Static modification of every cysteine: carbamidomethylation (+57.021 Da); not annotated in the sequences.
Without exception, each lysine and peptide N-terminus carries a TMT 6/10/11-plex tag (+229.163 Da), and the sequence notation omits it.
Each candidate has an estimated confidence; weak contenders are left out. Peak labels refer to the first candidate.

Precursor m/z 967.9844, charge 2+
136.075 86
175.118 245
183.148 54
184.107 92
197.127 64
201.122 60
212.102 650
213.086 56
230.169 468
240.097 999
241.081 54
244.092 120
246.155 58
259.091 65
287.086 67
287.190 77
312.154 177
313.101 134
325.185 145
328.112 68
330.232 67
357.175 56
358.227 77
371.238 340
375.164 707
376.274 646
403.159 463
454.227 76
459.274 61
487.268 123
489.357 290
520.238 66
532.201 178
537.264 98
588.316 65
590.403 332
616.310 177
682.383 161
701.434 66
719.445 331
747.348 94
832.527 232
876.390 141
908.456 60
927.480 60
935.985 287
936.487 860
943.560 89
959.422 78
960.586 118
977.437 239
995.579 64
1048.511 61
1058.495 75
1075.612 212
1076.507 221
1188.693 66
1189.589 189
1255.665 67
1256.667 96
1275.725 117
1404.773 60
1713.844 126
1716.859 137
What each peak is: {"intact tag": 230.169, "y3-64": 371.238, "prec-64(2+)": 935.985, "y1": 175.118, "b7": 977.437, "b8": 1076.507, "b9": 1189.589, "b4": 616.310, "y6-64": 682.383, "b6": 876.390, "b3": 487.268, "y11-64 iso1": 1256.667, "b5": 747.348, "b7-18": 959.422, "b1": 287.190, "b2": 358.227, "b8-18": 1058.495, "a2": 330.232, "y11-64": 1255.665, "a4": 588.316, "y9-64": 995.579, "a8": 1048.511, "a3": 459.274}
Rank 1: GAEEMETVIPVDIM(ox)R (prob. 99%)
Calculated mass: 1933.9692 Da; Intensity explained: 29%; Observed mass: 1933.954 Da; Order not shown by the fragments: P10-M14

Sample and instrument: Digest: trypsin. For these spectra the fragmentation method was HCD.